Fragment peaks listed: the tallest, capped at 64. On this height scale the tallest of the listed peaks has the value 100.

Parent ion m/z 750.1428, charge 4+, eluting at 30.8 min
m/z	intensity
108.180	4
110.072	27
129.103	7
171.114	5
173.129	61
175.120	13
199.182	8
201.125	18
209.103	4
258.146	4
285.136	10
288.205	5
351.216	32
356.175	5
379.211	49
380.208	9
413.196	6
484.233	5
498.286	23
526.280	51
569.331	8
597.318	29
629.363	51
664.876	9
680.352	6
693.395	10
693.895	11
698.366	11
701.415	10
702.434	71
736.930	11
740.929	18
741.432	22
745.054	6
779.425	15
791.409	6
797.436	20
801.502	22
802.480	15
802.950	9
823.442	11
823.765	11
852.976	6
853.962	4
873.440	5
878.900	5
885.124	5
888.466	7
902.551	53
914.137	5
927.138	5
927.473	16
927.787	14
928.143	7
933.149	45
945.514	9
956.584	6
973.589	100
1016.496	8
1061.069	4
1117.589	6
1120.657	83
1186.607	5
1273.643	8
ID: SLGSANPHNMVNATMAGLTSLKRAEEVAK (90%)
Precursor mass error: +8.3 ppm; Intensity explained: 21%; Bonds covered: 10 of 28; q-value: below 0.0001; Protein: Small ribosomal subunit protein uS5 (rpsE, A0A8S0W1Z3); Residues: 127-155; Neutral mass: 2996.542 Da
What each peak is:
173.129	a2
933.149	y27+++
110.072	immonium H
201.125	b2
927.473	b27+++
823.442	y23+++
736.930	y14++
701.415	y13++
945.514	y18++
129.103	y1-H2O
1117.589	y21++
852.976	y16++
885.124	y25+++
914.137	y26+++
258.146	b3
Further peaks fit a co-eluting peptide: LGAHFATVPFAVLR (2+), giving b2 171.114, y1 175.120, y2 288.205, b4 379.211, b5 526.280, b6 597.318, b7 698.366, y6 702.434, b8 797.436, y7 801.502, y8 902.551, y9 973.589, y10 1120.657

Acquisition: In terms of species, the sample is from Acididesulfobacillus acetoxydans. Recorded for this sample: strain: DSM 29876; material: cells; medium: anoxic basal medium with glycerol and yeast extract; time: mid-exponential phase; treatment: nitrate as electron acceptor (20 mM nitrate). enzyme=trypsin. Spectra from Orbitrap Exploris 480, fragmentation method HCD.